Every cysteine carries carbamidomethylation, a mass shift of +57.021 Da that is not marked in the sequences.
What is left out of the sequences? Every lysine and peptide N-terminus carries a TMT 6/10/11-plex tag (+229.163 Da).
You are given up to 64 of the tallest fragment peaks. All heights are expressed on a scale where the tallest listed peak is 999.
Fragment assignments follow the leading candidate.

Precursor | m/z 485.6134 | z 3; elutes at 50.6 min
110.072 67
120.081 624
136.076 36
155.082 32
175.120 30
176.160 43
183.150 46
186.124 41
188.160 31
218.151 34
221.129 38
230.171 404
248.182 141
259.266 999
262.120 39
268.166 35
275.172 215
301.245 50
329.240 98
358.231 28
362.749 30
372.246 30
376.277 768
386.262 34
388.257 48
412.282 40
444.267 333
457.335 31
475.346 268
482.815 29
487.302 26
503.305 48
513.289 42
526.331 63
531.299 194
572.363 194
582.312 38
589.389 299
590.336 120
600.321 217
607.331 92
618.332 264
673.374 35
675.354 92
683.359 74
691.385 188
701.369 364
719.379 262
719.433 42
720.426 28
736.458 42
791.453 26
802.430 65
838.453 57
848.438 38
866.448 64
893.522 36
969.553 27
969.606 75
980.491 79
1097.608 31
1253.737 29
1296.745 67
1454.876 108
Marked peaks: 376.277 [y1]; 120.081 [Imm-F]; 230.171 [intact tag]; 701.369 [b5-18]; 444.267 [b2]; 589.389 [y3]; 475.346 [y2]; 618.332 [b4]; 719.379 [b5]; 600.321 [b4-18]; 572.363 [y3-17]; 531.299 [b3]; 691.385 [a5]; 590.336 [a4]; 329.240 [b1]; 980.491 [b7]; 866.448 [b6]; 838.453 [a6]; 301.245 [a1]; 503.305 [a3]; 513.289 [b3-18]; 719.433 [y4-17]; 736.458 [y4]; 262.120 [int. FN]; 848.438 [b6-18]; 457.335 [y2-18]
ID: VDSSTFNVK
Estimated probability: 0.99
Theoretical neutral mass: 1453.8182 Da
Explained intensity: 64%
Backbone bonds with an ion: 8 of 8
Source protein: Large ribosomal subunit protein uL1 (rplA, Q06797)
Residues: 224-232
Protein's organism: Bacillus subtilis

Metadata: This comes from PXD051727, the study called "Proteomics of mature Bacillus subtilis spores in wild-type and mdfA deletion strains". This sample is of Bacillus subtilis PY79 origin. The sample: strain: PY79; material: mature spores; extract: high pH reversed-phase peptide fraction; fraction: 6. Proteolytic enzyme: trypsin. Analysis was carried out on Orbitrap Fusion.